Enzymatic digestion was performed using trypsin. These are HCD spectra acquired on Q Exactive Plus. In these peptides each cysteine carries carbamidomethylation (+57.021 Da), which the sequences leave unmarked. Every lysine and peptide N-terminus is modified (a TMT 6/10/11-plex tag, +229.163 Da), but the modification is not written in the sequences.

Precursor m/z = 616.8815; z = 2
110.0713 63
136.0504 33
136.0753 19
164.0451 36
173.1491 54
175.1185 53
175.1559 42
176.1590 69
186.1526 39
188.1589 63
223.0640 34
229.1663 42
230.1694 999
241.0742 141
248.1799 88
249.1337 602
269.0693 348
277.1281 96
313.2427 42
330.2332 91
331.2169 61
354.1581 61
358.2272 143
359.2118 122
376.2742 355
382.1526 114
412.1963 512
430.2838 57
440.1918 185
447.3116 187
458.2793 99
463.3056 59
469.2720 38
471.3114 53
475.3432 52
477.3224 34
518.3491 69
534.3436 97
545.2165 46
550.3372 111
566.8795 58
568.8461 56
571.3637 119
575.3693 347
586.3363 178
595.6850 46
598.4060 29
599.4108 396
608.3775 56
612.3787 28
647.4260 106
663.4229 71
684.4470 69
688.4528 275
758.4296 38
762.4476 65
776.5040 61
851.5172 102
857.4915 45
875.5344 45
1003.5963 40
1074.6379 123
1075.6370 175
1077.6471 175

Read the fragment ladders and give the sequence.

Since the precursor at m/z 616.8815 has charge 2+, its neutral mass is 1231.748 Da.

y ladder (C-terminus first), start = water + proton (19.018):
y1 376.2742: +357.2564 = K(+229.16)
y2 477.3224: +101.0482 = T
y3 534.3436: +57.0212 = G
y4 647.4260: +113.0824 = L/I
y5 762.4476: +115.0216 = D
y6 875.5344: +113.0868 = L/I
The whole peptide (MH+) lies 357.22 above the last y ion, matching Q with the terminal +229.16

b series | from N-terminus | start H+ (1.007):
b1 358.2272: +357.2199 = Q with the terminal +229.16
b2 471.3114: +113.0842 = L/I
b3 586.3363: +115.0249 = D
b 857.4915: +271.1552 = unidentified residues
(MH+ - H2O) less the final b ion: 357.25 = K(+229.16)

QLDLGTK is the matched peptide, and its calculated mass is 1231.754 Da. The ladders do not distinguish L from I.

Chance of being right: 99%
Matched peaks: tag ion at 230.17 | a1 at 330.23 | b1 at 358.23 | y1 at 376.27 | b2 at 471.31 | y2 at 477.32 | y3 at 534.34 | b3 at 586.34 | y4 at 647.43 | y5 at 762.45 | b6 at 857.49 | y6 at 875.53